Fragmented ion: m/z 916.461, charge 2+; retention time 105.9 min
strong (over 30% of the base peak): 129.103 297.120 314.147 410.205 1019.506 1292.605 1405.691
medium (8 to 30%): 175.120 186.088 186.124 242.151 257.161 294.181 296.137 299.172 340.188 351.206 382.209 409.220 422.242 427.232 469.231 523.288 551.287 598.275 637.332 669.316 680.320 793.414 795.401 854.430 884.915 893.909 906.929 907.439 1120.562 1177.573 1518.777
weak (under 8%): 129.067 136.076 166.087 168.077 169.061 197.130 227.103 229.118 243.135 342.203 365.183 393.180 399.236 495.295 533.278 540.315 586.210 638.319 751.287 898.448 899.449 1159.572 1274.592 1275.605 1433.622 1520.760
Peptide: QGQLLDGTPELEEAGKF (prob. 0.99)
Mods: none
Calculated mass: 1830.9000 Da
Intensity explained: 77%
Backbone bonds with an ion: 14 of 16
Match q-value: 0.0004
Source protein: Fascin (NEMVEDRAFT_v1g182068, A7RUD3)
Residues: 344-360
Protein's organism: Nematostella vectensis
Measured neutral mass: 1830.907 Da
Order taken from the database: Q1-G2, P9-E10
Annotated peaks: internal-AG 129.067, y1 166.087, b2-H2O 168.077, b2-NH3 169.061, b2 186.088, internal-GK 186.124, internal-PE 227.103, internal-LD 229.118, internal-QL 242.151, internal-EL 243.135, internal-AGK 257.161, y2 294.181, b3-H2O 296.137, b3-NH3 297.120, internal-GQL 299.172, b3 314.147, internal-PEL 340.188, internal-LLD 342.203, y3 351.206, a4 399.236, b4-H2O 409.220, b4-NH3 410.205, y4 422.242, b4 427.232, internal-PELE 469.231, b5-NH3 523.288, y5-H2O 533.278, b5 540.315, y5 551.287, internal-PELEE 598.275, b6-H2O 637.332, b6-NH3 638.319, internal-PELEEA 669.316, y6 680.320, y7 793.414, b8-H2O 795.401, y9 1019.506, y10 1120.562, y11-H2O 1159.572, y11 1177.573, y12-H2O 1274.592, y12-H2O 13C 1275.605, y12 1292.605, y13 1405.691, y14 1518.777

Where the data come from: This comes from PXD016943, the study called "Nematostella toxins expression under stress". The sample was obtained from Nematostella vectensis. The sample: material: whole polyps (3 females pooled); strain: North Carolina population; treatment: control (20 °C, normal conditions). The proteins were cleaved with trypsin. Tandem mass spectra were obtained on Q Exactive by means of HCD fragmentation.